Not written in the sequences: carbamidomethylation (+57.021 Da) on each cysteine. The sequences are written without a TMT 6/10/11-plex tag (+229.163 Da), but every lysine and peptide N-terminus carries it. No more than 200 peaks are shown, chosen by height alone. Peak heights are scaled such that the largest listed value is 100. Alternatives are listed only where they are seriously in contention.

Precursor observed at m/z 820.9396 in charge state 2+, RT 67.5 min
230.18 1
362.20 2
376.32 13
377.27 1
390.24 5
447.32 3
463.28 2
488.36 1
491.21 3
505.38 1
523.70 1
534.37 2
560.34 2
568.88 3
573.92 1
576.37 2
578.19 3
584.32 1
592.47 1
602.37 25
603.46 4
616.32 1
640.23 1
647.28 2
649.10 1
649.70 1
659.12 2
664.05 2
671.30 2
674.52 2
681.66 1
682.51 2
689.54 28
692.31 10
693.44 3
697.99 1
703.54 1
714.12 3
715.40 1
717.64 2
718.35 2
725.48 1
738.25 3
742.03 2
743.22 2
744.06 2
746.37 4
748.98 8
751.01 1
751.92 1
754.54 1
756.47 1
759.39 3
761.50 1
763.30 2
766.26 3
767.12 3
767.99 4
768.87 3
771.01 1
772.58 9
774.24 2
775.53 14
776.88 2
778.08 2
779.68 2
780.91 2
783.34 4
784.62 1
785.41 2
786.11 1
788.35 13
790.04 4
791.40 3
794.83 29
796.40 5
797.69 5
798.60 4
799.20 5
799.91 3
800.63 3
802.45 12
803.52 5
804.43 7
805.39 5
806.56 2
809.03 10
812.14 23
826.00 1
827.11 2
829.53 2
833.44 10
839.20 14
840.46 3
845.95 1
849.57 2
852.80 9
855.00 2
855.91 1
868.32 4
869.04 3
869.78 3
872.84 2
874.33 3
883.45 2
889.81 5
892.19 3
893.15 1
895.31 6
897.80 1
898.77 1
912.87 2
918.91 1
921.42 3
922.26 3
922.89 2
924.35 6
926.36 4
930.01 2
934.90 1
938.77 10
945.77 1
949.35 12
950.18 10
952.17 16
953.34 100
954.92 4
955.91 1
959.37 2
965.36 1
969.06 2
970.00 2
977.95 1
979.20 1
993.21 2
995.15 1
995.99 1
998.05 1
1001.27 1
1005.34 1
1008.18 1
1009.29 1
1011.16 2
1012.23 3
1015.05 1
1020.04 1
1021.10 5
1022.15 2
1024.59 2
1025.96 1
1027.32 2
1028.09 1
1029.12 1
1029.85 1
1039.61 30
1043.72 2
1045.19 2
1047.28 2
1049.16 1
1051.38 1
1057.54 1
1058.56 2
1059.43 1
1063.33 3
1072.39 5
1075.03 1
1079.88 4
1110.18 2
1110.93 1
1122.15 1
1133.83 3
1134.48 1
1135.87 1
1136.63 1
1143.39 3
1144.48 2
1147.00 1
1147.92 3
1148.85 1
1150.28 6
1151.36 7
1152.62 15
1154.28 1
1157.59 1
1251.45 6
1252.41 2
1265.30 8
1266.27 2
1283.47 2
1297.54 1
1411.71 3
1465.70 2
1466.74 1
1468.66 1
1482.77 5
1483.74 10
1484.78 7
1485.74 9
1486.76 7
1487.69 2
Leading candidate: CTSNFLSPEK
How sure: firm
Modified residues: only the fixed ones; Chemical formula: C66[13C]8H119N15[15N]2O22S; Theoretical neutral mass: 1639.8645 Da; Error: +0.1 ppm; Share of listed intensity explained: 23%; Cleavages seen: 8 of 9; From protein: Sortilin (SORT1, Q99523); Species: Homo sapiens; Measured neutral mass: 1639.865 Da
Marked peaks: 362.20 a1; 376.32 y1; 377.27 y1 M+1; 390.24 b1; 463.28 a2; 491.21 b2; 578.19 b3; 602.37 y3; 603.46 y3 M+1; 689.54 y4; 692.31 b4; 693.44 b4 M+1; 802.45 y5; 803.52 y5 M+1; 812.14 p-H2O^2+; 839.20 b5; 949.35 y6; 1039.61 b7

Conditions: The sample derives from Homo sapiens. The sample: run type: fraction series; material: hiPSC-derived pancreatic endocrine cells and adult pancreatic islets (mixed in TMT pool); extract: basic pH reversed-phase peptide fraction. The peptides result from digestion with trypsin. Data were collected with CID fragmentation on Orbitrap Fusion. Low-resolution MS/MS; allow 0.5 m/z on fragment masses.